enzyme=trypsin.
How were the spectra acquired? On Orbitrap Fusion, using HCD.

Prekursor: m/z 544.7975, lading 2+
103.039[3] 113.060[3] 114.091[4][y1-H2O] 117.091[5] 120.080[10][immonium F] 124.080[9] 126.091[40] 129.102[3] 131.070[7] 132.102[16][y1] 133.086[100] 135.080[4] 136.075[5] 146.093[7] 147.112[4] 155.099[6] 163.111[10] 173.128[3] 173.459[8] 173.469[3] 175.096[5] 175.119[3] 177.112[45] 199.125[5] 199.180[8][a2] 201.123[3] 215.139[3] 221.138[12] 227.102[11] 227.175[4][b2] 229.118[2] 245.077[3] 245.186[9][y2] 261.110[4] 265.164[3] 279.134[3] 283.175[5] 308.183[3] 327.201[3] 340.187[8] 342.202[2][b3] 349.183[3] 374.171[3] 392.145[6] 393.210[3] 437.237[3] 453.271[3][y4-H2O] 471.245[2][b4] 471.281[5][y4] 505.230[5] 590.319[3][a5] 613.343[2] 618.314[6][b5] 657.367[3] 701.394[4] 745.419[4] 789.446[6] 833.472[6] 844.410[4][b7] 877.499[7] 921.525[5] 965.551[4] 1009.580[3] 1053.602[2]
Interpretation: LLDEFPELI
Confidence in the match: 0.85
Alternative assignments: none of these (0.15)
Modifications: none; Elemental formula: C52H81N9O16; Theoretical neutral mass: 1087.5801 Da; Precursor mass error: +0.3 ppm; Intensity explained: 16%; Cleavages seen: 6 of 8; Measured neutral mass: 1087.580 Da; Cleavage: one end was not made by the enzyme; Residues the ladder does not order: P6-E7